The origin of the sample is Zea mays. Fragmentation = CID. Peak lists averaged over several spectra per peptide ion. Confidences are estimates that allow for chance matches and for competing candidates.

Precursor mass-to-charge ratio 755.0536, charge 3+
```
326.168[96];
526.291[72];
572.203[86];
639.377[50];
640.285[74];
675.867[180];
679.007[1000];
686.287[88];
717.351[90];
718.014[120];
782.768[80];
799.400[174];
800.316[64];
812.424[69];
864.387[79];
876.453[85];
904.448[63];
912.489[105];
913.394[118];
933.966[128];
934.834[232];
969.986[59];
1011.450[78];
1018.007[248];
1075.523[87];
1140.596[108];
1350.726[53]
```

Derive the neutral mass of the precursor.
By the relation M = (m/z − 1.00728) × 3, M is 2262.139 Da.

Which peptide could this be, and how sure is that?
LDPADGAC(cam)LPLDIIC(cam)LHLEK [near certain, 99%]

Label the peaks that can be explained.
- 326.168: b3
- 526.291: y4
- 572.203: int(PADGAC(cam))
- 639.377: y5
- 640.285: b7
- 675.867: y11²⁺
- 679.007: y18³⁺
- 717.351: y19³⁺
- 799.400: y6
- 800.316: b8
- 812.424: y13²⁺
- 876.453: y15²⁺
- 912.489: y7
- 913.394: b9
- 933.966: y16²⁺
- 1018.007: y18²⁺
- 1075.523: y19²⁺
- 1140.596: y9
- 1350.726: y11